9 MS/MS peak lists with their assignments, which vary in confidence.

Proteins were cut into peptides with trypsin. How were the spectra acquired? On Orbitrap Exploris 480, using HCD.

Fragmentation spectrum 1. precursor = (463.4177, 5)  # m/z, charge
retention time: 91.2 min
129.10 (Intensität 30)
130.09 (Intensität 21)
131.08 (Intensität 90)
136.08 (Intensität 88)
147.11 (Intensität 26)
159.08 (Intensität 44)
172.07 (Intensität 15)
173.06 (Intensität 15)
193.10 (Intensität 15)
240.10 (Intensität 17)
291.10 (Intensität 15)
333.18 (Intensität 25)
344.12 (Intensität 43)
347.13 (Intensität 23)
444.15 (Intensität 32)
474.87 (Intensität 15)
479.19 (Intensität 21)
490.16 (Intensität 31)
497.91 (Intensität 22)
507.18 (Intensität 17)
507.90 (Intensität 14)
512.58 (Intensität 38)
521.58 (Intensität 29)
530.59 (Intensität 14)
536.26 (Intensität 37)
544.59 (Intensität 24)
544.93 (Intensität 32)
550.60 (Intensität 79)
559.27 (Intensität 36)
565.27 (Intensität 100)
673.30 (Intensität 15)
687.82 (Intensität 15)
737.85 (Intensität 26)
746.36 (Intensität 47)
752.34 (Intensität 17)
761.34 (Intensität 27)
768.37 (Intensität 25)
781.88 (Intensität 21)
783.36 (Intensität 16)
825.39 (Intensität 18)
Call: DGNGYISAAELRHVMTNLGEK, carrying a calcium ion in place of two protons (+37.947 Da) at an undetermined site
Estimated probability: 90%
Peak annotations: y1 147.11, y3 333.18, y13 2+ 768.37, y13 3+ 512.58, y14 3+ 536.26, y15 3+ 565.27, b2 173.06, b4 344.12, b5 507.18, b13 3+ 474.87, b14 2+ 761.34, b14 3+ 507.90, y1-H2O 129.10, y1-NH3 130.09, b5-NH3 490.16, b14-H2O 2+ 752.34, a5 479.19, internal SA-CO 131.08, internal SA 159.08, internal GN 172.07, Imm-Y 136.08

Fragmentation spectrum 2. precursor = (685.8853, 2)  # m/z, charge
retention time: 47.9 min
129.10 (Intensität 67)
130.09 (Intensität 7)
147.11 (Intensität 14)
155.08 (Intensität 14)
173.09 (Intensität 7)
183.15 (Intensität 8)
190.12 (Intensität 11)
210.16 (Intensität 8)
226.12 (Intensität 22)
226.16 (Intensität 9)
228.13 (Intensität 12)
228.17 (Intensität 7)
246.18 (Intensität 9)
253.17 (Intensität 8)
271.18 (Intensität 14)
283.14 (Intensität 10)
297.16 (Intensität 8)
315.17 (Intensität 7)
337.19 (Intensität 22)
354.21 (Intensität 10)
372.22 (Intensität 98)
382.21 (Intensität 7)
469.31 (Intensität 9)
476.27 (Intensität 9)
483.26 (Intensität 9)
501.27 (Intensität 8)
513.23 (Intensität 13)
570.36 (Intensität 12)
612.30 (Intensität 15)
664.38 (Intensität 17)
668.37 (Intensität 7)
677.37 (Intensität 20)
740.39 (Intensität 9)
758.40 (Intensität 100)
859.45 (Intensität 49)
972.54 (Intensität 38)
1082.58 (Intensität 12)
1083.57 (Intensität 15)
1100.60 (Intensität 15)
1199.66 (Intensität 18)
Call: [+43.0058]-KVQLTPGQTEVK
Estimated probability: 55%
Other contenders: K[+43.0058]VQLTPGQTEVK, 30%
Peak annotations (first sequence): y1 147.11, y2 246.18, y4 476.27, y7 758.40, y8 859.45, y9 972.54, y10 1100.60, y11 1199.66, b2 271.18, y1-H2O 129.10, y1-NH3 130.09, y2-H2O 228.17, y7-H2O 740.39, y10-H2O 1082.58, y10-NH3 1083.57, b2-H2O 253.17, b3-NH3 382.21, p-NH3 2+ 677.37, internal PG 155.08, internal VQ 228.13, internal PGQ 283.14, internal PGQTE 513.23, internal PGQTEV 612.30

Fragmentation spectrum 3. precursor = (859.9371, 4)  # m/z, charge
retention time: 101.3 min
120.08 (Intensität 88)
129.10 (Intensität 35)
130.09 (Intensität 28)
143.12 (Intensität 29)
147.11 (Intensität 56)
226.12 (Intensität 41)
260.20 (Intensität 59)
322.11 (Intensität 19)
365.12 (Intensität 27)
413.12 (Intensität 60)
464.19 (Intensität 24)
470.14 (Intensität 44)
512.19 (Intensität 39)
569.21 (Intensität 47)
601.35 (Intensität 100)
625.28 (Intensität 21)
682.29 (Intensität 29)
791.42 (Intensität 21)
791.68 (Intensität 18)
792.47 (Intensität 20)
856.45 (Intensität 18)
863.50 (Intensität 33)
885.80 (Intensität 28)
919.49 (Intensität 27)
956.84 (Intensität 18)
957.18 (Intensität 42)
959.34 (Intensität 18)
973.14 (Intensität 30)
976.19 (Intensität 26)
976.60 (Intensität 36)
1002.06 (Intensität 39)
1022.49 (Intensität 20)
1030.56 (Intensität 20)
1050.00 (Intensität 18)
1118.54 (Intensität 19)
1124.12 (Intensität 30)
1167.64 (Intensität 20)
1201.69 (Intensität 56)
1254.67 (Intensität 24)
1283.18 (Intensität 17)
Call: DC[+57.0215]H[+57.0215]VLTFSSSGSVSDHLVLHPQLATGNFIIK
Estimated probability: 10%
Other contenders: [+57.0215]-DC[+57.0215]HVLTFSSSGSVSDHLVLHPQLATGNFIIK, 10%; DC[+57.0215]HVLTFSSSGSVSDH[+57.0215]LVLHPQLATGNFIIK, 5%
Peak annotations (first sequence): y1 147.11, y2 260.20, y7 792.47, y8 863.50, y11 1201.69, y11 2+ 601.35, y18 2+ 1002.06, y27 3+ 956.84, b3 470.14, b4 569.21, b5 682.29, b19 2+ 1050.00, b27 3+ 973.14, y1-H2O 129.10, y1-NH3 130.09, internal PQ 226.12, Imm-F 120.08, y27 3+ iso1 957.18

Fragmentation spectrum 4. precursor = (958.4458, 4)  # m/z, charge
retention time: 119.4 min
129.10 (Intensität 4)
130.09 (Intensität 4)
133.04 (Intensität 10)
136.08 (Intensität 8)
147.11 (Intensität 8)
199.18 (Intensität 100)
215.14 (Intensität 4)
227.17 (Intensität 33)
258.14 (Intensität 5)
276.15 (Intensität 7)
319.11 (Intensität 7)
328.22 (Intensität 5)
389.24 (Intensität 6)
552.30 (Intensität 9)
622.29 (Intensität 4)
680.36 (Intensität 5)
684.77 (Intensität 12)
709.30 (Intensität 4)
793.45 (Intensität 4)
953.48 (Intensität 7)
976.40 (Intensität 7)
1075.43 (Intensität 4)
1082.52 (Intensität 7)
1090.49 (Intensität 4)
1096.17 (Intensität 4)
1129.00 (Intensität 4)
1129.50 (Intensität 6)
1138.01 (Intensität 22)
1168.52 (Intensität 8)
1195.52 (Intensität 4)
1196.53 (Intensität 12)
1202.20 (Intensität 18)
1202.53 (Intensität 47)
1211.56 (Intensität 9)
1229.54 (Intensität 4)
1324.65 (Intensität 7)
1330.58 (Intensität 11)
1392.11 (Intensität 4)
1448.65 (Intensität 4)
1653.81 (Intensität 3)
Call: LITGC[+57.0215]YNILANHADPNSGLDESILEEC[+57.0215]LQYLEK plus a potassium ion in place of a proton (+37.956 Da), site not determined
Estimated probability: 90%
Peak annotations: y1 147.11, y2 276.15, y3 389.24, y4 552.30, y5 680.36, y6 793.45, y7 953.48, y8 1082.52, y9 1211.56, y10 1324.65, y19 2+ 1138.01, y20 2+ 1195.52, y24 2+ 1392.11, y25 2+ 1448.65, y28 3+ 1096.17, y30 3+ 1168.52, y31 3+ 1202.20, b2 227.17, b3 328.22, b15 1653.81, y1-H2O 129.10, y1-NH3 130.09, y2-H2O 258.14, y19-H2O 2+ 1129.00, y19-NH3 2+ 1129.50, a2 199.18, internal IT 215.14, internal TGC[+57.0215] 319.11, Imm-C(cam) 133.04, Imm-Y 136.08, y31 3+ iso1 1202.53

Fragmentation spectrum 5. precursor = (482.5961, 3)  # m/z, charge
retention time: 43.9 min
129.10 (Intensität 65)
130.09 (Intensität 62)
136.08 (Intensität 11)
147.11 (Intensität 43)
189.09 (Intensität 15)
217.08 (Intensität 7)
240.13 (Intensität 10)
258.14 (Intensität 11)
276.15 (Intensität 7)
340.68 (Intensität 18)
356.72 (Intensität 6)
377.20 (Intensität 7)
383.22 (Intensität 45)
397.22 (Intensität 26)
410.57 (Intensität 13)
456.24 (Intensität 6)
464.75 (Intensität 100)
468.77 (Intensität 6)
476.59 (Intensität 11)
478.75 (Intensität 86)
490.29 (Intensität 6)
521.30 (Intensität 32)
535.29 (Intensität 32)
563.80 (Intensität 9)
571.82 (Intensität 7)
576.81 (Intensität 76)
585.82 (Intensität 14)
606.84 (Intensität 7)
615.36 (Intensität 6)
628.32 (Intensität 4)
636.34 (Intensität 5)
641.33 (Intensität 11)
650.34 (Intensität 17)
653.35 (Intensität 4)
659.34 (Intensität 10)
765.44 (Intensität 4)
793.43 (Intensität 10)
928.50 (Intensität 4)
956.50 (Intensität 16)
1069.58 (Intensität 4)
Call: SELRH[+57.0215]LYLTEK
Estimated probability: 70%
Peak annotations: y1 147.11, y2 276.15, y3 377.20, y4 490.29, y5 653.35, y9 2+ 615.36, y9 3+ 410.57, b2 217.08, b5 2+ 340.68, b6 793.43, b6 2+ 397.22, b7 956.50, b7 2+ 478.75, b8 1069.58, b8 2+ 535.29, b9 2+ 585.82, b10 2+ 650.34, y1-H2O 129.10, y1-NH3 130.09, y2-H2O 258.14, y9-NH3 2+ 606.84, b9-H2O 2+ 576.81, b10-H2O 2+ 641.33, a2 189.09, a6 765.44, a7 928.50, p-H2O 3+ 476.59, Imm-Y 136.08

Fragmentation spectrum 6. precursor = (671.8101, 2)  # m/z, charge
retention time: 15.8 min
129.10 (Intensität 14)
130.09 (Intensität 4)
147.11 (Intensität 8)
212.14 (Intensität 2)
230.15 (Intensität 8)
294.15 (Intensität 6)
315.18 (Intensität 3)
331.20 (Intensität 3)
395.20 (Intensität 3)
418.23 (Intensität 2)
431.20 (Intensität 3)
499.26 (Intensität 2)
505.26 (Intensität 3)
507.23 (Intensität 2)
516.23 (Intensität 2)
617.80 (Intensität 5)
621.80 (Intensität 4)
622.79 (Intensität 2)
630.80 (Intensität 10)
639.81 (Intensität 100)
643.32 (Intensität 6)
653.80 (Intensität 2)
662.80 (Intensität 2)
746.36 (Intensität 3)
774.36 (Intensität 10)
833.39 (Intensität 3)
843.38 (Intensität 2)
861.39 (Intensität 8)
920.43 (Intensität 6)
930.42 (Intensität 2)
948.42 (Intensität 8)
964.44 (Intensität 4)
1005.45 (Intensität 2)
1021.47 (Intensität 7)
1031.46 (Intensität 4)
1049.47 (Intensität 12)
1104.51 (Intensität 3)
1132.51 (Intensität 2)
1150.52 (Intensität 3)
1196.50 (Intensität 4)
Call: [+57.0215]-RTPSSGMSSTM[+15.9949]K
Estimated probability: 60%
Peak annotations: y1 147.11, y2 294.15, y3 395.20, b2 315.18, b4 499.26, b6 643.32, b7 774.36, b8 861.39, b8 2+ 431.20, b9 948.42, b10 1049.47, b11 1196.50, y1-H2O 129.10, y1-NH3 130.09, y2-CH4SO 230.15, y3-CH4SO 331.20, y4-CH4SO 418.23, y5-CH4SO 505.26, y10-CH4SO 964.44, b8-H2O 843.38, b9-H2O 930.42, b10-H2O 1031.46, b10-H2O 2+ 516.23, b11-CH4SO 1132.51, a7 746.36, a8 833.39, a9 920.43, a10 1021.47, p-CH4SO 2+ 639.81, p-H2O 2+ 662.80

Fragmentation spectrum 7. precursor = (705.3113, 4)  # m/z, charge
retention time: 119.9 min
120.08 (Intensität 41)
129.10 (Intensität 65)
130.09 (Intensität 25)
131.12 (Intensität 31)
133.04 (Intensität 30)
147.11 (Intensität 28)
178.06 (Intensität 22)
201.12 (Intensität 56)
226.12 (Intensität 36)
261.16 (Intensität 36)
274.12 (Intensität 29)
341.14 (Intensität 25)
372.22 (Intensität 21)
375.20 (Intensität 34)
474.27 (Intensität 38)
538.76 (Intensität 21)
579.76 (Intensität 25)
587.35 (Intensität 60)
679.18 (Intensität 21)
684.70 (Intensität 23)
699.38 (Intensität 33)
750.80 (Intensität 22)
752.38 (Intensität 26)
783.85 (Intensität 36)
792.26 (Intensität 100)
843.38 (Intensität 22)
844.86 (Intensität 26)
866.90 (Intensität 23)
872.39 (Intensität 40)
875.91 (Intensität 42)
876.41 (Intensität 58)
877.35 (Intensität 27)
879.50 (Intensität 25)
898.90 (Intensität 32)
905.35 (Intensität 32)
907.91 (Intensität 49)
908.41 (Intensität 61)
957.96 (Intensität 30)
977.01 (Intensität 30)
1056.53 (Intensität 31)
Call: IC[+57.0215]QDC[+57.0215]DLVALLEDDSGM[+15.9949]ELLVNNK plus a calcium ion in place of two protons (+37.947 Da), site not determined
Estimated probability: 40%
Peak annotations: y1 147.11, y2 261.16, y3 375.20, y4 474.27, y5 587.35, y10 2+ 579.76, y15 2+ 872.39, y16 2+ 907.91, b2 274.12, b6 792.26, b7 905.35, y1-H2O 129.10, y1-NH3 130.09, y13-NH3 2+ 750.80, y16-CH4SO 2+ 875.91, y16-H2O 2+ 898.90, a7 877.35, Imm-C(cam) 133.04, y16-CH4SO 2+ iso1 876.41, y16 2+ iso1 908.41

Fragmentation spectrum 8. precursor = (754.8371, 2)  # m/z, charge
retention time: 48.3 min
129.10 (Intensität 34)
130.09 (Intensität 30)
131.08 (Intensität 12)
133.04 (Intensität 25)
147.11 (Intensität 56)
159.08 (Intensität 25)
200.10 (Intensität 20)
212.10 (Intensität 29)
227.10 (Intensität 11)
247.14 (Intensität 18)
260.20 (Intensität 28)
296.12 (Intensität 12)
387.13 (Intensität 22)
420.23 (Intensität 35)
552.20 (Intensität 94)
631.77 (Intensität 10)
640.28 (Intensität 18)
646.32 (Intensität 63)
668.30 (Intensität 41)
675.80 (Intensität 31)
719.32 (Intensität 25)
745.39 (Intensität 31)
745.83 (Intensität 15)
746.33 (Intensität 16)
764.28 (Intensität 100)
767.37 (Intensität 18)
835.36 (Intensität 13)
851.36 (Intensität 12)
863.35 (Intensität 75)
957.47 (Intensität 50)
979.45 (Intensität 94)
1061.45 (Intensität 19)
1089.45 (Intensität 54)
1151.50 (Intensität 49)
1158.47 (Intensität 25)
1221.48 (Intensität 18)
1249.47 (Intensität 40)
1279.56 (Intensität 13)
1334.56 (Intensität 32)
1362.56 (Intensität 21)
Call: ASAQGDPDVPEC[+57.0215]LK with a sodium ion in place of a proton (+21.982 Da); the site is not settled
Estimated probability: 90%
Peak annotations: y1 147.11, y2 260.20, y3 420.23, y5 646.32, y6 745.39, y8 979.45, y10 1151.50, y11 1279.56, y11 2+ 640.28, y12 2+ 675.80, y13 2+ 719.32, b2 159.08, b8 764.28, b9 863.35, b11 1089.45, b12 1249.47, b13 1362.56, y1-H2O 129.10, y1-NH3 130.09, y11-NH3 2+ 631.77, b3-H2O 212.10, a2 131.08, a9 835.36, a11 1061.45, a12 1221.48, a13 1334.56, p-H2O 2+ 745.83, p-NH3 2+ 746.33, internal AQ 200.10, internal PE 227.10, internal PEC[+57.0215] 387.13, Imm-C(cam) 133.04

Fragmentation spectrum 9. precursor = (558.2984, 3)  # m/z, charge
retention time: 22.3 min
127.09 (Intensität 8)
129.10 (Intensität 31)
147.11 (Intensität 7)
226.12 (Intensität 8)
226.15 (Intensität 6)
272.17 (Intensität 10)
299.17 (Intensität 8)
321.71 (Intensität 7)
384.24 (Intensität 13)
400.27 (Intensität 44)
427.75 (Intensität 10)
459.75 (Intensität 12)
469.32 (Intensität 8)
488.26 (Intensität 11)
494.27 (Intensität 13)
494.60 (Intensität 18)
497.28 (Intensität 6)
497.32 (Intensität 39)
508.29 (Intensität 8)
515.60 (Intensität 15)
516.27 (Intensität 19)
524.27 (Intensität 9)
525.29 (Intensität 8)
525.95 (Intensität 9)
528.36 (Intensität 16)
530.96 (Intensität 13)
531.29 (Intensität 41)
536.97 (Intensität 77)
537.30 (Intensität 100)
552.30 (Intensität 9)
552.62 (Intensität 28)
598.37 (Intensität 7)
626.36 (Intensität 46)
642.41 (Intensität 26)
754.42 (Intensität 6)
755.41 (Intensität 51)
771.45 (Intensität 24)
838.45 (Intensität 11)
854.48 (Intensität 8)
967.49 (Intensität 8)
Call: [+57.0215]-RVALEEM[+15.9949]ENKPRK
Estimated probability: 65%
Peak annotations: y1 147.11, y3 400.27, y4 528.36, y5 642.41, y5 2+ 321.71, y6 771.45, y7 2+ 459.75, y8 2+ 524.27, b3 384.24, b4 497.32, b5 626.36, b6 755.41, y1-H2O 129.10, y6-NH3 754.42, y7-CH4SO 854.48, y7-CH4SO 2+ 427.75, b8-CH4SO 967.49, a4 469.32, a5 598.37, p-CH4SO 3+ 536.97, p-H2O 3+ 552.30, p-NH3 3+ 552.62, internal KP 226.15, p-CH4SO 3+ iso1 537.30